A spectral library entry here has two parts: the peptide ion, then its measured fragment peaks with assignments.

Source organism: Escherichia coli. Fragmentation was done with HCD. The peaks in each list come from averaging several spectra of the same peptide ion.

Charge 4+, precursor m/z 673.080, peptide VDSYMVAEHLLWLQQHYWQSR
mz 187.108 intensity 73 = a2;
mz 201.106 intensity 34;
mz 201.123 intensity 35;
mz 202.082 intensity 59;
mz 215.103 intensity 93 = b2;
mz 223.108 intensity 81;
mz 226.155 intensity 87;
mz 244.165 intensity 999;
mz 246.155 intensity 38;
mz 251.102 intensity 51;
mz 348.118 intensity 44 = int(DSY-H2O);
mz 359.192 intensity 51;
mz 366.129 intensity 38 = int(DSY);
mz 430.193 intensity 83 = y6-NH3++;
mz 536.280 intensity 37;
mz 576.287 intensity 60 = y4;
mz 598.971 intensity 33 = y13+++;
mz 619.652 intensity 36;
mz 649.362 intensity 41;
mz 688.873 intensity 92;
mz 689.377 intensity 138;
mz 716.343 intensity 39 = y10++;
mz 739.352 intensity 78 = y5;
mz 742.370 intensity 35 = y17+++;
mz 772.886 intensity 33 = y11++;
mz 773.394 intensity 40 = y11++ isotope;
mz 815.922 intensity 35;
mz 829.421 intensity 36 = y12++;
mz 874.477 intensity 36;
mz 876.411 intensity 77 = y6;
mz 897.955 intensity 43 = y13++;
mz 962.498 intensity 34 = y14++;
mz 978.520 intensity 33;
mz 979.537 intensity 45;
mz 998.004 intensity 58 = y15++;
mz 1004.466 intensity 62 = y7;
mz 1047.520 intensity 44 = y16++;
mz 1132.517 intensity 50 = y8;
mz 1245.604 intensity 42 = y9;
mz 1431.673 intensity 40 = y10
Assignment confidence: secure, 99%